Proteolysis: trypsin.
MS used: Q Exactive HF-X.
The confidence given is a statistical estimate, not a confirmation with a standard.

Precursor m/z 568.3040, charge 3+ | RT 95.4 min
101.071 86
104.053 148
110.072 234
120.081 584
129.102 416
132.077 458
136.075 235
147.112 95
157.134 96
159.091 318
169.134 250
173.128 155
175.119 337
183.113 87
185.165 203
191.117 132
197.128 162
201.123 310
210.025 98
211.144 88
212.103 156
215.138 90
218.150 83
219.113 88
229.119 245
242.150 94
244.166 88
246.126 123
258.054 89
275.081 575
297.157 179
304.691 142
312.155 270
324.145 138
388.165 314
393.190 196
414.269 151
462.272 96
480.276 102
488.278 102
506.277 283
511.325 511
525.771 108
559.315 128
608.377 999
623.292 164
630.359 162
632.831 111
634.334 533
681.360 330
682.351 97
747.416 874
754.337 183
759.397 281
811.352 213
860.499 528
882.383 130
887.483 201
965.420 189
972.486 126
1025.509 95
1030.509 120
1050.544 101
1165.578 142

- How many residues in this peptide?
  Number of residues: 15.

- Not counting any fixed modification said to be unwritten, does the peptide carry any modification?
  Nope.

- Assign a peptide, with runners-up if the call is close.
  * LDLPVDYKEAAAIER, confident

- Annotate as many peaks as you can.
  136.075: imm Y
175.119: y1
201.123: a2
229.119: b2
488.278: y4
559.315: y5
630.359: y6
632.831: y11^2+
681.360: y12^2+
759.397: y7
887.483: y8
1050.544: y9
1165.578: y10

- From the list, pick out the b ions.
  b2.